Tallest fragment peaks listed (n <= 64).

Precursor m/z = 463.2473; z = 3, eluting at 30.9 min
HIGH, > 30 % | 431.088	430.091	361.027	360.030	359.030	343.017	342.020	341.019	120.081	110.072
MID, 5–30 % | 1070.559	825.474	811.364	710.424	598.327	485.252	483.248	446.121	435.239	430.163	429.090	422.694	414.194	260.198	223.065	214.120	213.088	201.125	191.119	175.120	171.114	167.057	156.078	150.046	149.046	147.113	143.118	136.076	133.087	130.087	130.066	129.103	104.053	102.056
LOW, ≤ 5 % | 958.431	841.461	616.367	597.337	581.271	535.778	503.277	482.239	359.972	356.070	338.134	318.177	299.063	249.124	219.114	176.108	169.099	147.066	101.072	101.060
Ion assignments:
- immonium Q, 101.07
- immonium E, 102.06
- immonium H, 110.07
- immonium F, 120.08
- y1-H2O, 129.10
- y1-NH3, 130.09
- a2, 143.12
- y1, 147.11
- b2, 171.11
- y2, 260.20
- b3, 318.18
- y8 2+, 485.25
- y4, 503.28
- y9 2+, 535.78
- y5, 616.37
- y9, 1070.56
Candidate: VAFTESHLQDIK (almost certain, 99%)
Chemical formula: C62H98N16O20
Monoisotopic mass: 1386.7143 Da
Bonds covered: 7 of 11
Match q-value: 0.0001
Measured neutral mass: 1386.720 Da

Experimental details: The sample comes from Saccharomyces cerevisiae. The sample: material: mitochondria; genotype: fmp40 deletion; method: Orbitrap Exploris 480, DDA positive mode. The peptides result from digestion with trypsin. The peptide ions were fragmented by HCD.